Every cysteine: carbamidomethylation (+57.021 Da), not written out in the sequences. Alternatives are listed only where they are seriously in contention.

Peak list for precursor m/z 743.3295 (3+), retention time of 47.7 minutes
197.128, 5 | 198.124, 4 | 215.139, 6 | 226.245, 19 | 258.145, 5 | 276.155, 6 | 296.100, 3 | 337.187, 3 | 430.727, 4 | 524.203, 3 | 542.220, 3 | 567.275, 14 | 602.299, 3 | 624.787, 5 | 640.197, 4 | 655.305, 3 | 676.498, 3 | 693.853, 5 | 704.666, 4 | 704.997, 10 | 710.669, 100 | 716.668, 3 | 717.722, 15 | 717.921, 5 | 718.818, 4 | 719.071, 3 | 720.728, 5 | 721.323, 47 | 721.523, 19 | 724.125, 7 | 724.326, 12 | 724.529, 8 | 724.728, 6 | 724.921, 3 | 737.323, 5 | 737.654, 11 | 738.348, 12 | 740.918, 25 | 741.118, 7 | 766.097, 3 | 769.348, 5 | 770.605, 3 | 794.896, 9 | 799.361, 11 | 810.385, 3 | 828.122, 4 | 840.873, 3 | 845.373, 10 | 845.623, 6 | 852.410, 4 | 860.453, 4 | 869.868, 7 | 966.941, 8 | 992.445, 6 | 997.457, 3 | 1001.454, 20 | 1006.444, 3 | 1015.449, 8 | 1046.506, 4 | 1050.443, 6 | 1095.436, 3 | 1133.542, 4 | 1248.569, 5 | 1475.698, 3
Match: KS(+79.97)GGDDIGGLDSGEGEREIEK
Confidence: very high
Monoisotopic mass: 2226.9642 Da
Precursor error: +1.1 ppm
Intensity explained: 47%
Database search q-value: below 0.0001
Assigned peaks:
276.155: y2
860.453: y7
430.727: y7^2
1046.506: y9
1133.542: y10
567.275: y10^2
1248.569: y11
624.787: y11^2
1475.698: y14
738.348: y14^2
794.896: y15^2
852.410: y16^2
966.941: y19^2
1050.443: y20^2
296.100: b2
640.197: b6
1095.436: b11
258.145: y2-H2O
1001.454: y20-H3PO4^2
198.124: b2-H3PO4
542.220: b6-H3PO4
655.305: b7-H3PO4
769.348: b9-H3PO4
997.457: b11-H3PO4
992.445: b20-H3PO4^2
710.669: precursor-H3PO4^3
737.323: precursor-H2O^3
737.654: precursor-NH3^3

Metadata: The sample originates from Arabidopsis thaliana. Phosphopeptides enriched by HAMMOC (hydroxy acid-modified metal oxide chromatography); label-free quantification by data-dependent acquisition on a Q Exactive. Proteolytic enzyme: trypsin. Acquisition: HCD on Q Exactive.